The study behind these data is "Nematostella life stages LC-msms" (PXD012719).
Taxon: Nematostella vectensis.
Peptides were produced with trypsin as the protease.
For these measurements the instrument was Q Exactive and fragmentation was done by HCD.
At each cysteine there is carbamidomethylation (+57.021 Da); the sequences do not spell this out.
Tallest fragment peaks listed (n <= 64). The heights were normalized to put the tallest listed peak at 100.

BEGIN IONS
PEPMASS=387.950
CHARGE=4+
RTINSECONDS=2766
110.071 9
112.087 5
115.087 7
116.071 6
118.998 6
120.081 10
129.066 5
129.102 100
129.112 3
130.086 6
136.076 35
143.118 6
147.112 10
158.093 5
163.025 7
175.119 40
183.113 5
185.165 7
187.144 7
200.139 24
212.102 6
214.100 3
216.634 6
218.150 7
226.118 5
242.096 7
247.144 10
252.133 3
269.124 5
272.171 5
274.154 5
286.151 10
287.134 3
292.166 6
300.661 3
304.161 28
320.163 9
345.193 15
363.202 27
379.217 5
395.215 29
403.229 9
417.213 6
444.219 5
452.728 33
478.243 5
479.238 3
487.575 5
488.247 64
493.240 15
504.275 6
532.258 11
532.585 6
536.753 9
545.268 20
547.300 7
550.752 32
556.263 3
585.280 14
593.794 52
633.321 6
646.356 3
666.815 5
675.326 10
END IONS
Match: AKYPNADRETVER [0.99]
Molecular formula: C65H105N21O23; Calculated mass: 1547.7692 Da; Bond coverage: 11 of 12; Organism: Nematostella vectensis
Fragment matches: 175.119 is y1, 304.161 is y2, 403.229 is y3, 504.275 is y4, 633.321 is y5, 395.215 is y6²⁺, 452.728 is y7²⁺, 488.247 is y8²⁺, 545.268 is y9²⁺, 593.794 is y10²⁺, 675.326 is y11²⁺, 200.139 is b2, 363.202 is b3, 158.093 is y1-NH3, 286.151 is y2-H2O, 287.134 is y2-NH3, 444.219 is y7-NH3²⁺, 479.238 is y8-H2O²⁺, 536.753 is y9-NH3²⁺, 585.280 is y10-NH3²⁺, 666.815 is y11-NH3²⁺, 183.113 is b2-NH3, 345.193 is b3-H2O, 212.102 is internal-PN, 292.166 is internal-KY, 112.087 is imm(R-NH3), 129.112 is imm(R), 136.076 is imm(Y)